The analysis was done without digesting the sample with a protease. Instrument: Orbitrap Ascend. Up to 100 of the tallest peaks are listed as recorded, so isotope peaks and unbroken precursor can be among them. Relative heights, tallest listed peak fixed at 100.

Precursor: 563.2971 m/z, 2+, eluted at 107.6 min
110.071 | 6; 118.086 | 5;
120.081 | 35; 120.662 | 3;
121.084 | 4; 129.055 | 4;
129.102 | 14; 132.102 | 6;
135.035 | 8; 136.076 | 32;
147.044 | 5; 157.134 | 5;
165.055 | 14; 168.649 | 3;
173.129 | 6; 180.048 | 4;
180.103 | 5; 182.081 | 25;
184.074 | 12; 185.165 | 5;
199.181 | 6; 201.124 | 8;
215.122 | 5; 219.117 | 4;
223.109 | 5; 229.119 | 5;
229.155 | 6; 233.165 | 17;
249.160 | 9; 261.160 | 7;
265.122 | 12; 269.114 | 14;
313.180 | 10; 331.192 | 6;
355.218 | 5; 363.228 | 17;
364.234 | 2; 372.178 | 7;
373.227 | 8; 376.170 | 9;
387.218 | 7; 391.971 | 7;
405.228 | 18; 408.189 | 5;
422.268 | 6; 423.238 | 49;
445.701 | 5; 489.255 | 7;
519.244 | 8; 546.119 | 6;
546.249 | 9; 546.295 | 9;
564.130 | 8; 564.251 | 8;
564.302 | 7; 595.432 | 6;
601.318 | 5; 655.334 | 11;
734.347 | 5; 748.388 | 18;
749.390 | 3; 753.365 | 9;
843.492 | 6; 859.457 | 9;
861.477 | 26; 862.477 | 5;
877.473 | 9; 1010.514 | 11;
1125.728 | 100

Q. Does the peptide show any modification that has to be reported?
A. Yes. Modification entry: oxidation on M8.

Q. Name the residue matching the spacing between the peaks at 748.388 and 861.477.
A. Spacing 113.089 -> leucine or isoleucine (L/I), residue mass 113.084.

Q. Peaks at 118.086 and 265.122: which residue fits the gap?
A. The gap is 147.036, which matches methionine (M) with oxidation, residue mass 147.035.

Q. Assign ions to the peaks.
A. 118.086 y1, 120.081 immonium F, 121.084 immonium F 13C, 201.124 y2-CH4SO, 265.122 y2, 355.218 b3-H2O, 373.227 b3, 601.318 b5, 748.388 b6, 749.390 b6 13C, 753.365 y6, 861.477 b7, 862.477 b7 13C

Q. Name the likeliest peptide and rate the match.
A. KLMPMFIM[+15.9949]V (prob. 99%)

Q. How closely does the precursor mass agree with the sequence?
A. Calculation gives m/z 563.2971, hence an error of 0.0 ppm.

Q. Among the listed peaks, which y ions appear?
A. y1, y2 and y6.

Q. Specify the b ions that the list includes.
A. b3, b5, b6 and b7.

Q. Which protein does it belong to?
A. Sodium/glucose cotransporter 1 (SLC5A1, P13866), residues 321 to 329.